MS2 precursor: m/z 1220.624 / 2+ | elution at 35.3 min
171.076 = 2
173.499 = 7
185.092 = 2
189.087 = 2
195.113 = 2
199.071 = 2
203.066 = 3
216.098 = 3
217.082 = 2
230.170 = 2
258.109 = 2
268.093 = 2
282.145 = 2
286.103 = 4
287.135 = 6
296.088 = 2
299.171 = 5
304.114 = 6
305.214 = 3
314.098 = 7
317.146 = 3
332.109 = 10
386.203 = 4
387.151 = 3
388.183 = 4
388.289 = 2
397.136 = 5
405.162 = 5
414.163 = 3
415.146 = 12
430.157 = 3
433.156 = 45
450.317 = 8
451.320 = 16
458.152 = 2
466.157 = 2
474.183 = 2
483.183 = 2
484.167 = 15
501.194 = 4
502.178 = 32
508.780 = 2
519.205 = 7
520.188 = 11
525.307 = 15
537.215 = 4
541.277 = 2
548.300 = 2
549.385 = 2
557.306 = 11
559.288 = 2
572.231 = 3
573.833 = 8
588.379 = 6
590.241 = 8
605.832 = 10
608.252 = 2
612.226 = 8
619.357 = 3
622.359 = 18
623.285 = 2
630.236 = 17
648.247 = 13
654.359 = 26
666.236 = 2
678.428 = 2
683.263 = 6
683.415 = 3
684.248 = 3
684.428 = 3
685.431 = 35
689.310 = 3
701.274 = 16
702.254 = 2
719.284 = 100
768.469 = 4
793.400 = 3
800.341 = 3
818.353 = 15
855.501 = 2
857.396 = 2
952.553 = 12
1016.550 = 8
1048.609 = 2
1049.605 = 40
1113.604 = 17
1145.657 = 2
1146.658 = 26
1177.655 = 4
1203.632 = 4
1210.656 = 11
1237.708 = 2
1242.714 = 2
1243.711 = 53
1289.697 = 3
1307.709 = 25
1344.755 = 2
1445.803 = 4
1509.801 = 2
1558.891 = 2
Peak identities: 451.320 (y1 +K[TMTpro]), 588.379 (y2 +H), 685.431 (y3 +P), 1016.550 (y6 +PSM[Oxidation]), 1113.604 (y7 +P), 1210.656 (y8 +P), 1307.709 (y9 +P), 1509.801 (y11 +TT), 217.082 (b2 +[Acetyl]-SS), 332.109 (b3 +D), 433.156 (b4 +T), 520.188 (b5 +S), 648.247 (b6 +Q), 719.284 (b7 +A), 818.353 (b8 +V), 768.469 (y4-CH4SO), 855.501 (y5-CH4SO), 952.553 (y6-CH4SO), 1049.605 (y7-CH4SO), 1146.658 (y8-CH4SO), 1243.711 (y9-CH4SO), 1289.697 (y9-H2O), 1344.755 (y10-CH4SO), 1445.803 (y11-CH4SO), 1558.891 (y12-CH4SO), 199.071 (b2-H2O), 314.098 (b3-H2O), 415.146 (b4-H2O), 502.178 (b5-H2O), 630.236 (b6-H2O), 701.274 (b7-H2O), 702.254 (b7-NH3), 800.341 (b8-H2O), 189.087 (a2), 304.114 (a3), 405.162 (a4), 185.092 (int. PS), 195.113 (int. PP), 203.066 (int. SD), 216.098 (int. SQ), 282.145 (int. PPS), 287.135 (int. SQA), 299.171 (int. QAV), 317.146 (int. TSQ), 386.203 (int. SQAV), 388.183 (int. TSQA), 623.285 (int. PPPPSM[Oxidation]), 305.214 (whole tag)
Suggested sequence: [Acetyl]-SSDTSQAVITTPPPPSM[Oxidation]PHK[TMTpro] (very high, 99%)
Modifications: acetylation on the N-terminus, oxidation on M17 and a TMTpro tag on K20
Elemental formula: C99[13C]7H171N25[15N]2O36S
Monoisotopic mass: 2439.2276 Da
Explained intensity: 71%
Bonds covered: 15 of 19
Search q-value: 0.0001
Organism: Rattus norvegicus
Neutral mass: 2439.233 Da
Order taken from the database: S1-S2, P15-M17

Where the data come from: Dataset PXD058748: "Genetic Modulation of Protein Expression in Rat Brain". The sample was sourced from Rattus norvegicus. Cleaved with trypsin. The mass spectrometer used was Orbitrap Fusion, with HCD as the fragmentation method.